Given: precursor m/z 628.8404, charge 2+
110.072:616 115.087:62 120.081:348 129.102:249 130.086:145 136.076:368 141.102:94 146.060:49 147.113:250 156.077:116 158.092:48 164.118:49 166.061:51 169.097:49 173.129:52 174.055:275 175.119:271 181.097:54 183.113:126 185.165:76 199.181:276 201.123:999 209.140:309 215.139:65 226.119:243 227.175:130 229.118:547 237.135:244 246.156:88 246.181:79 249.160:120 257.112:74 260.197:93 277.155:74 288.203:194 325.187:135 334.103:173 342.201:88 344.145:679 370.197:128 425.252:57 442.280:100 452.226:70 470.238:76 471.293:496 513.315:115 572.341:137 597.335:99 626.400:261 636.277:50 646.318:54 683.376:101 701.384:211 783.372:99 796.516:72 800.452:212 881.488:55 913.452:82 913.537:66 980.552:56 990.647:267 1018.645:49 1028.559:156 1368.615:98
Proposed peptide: DLDLVETPQVK (99%)
Mods: none | Molecular formula: C55H93N13O20 | Backbone bonds with an ion: 8 of 10 | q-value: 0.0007 | Neutral mass: 1255.666 Da | Order not fixed by the main ion series: D1-L2, P8-Q9
Labelled peaks:
y1-H2O	129.102
y1-NH3	130.086
y1	147.113
a2	201.123
b2	229.118
y2	246.181
internal PQV	325.187
internal LDL	342.201
b3	344.145
y4	471.293
y5	572.341
y6-H2O	683.376
y6	701.384
y7	800.452
y8	913.537
y9	1028.559

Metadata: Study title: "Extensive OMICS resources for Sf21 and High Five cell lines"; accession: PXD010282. The study's record names Spodoptera frugiperda and Trichoplusia ni. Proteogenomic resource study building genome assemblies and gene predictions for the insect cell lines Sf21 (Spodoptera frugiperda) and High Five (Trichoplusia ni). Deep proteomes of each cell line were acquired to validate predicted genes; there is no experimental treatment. Digestion of the proteins employed trypsin. Charge deconvolution was applied to those fragments whose charge was readable.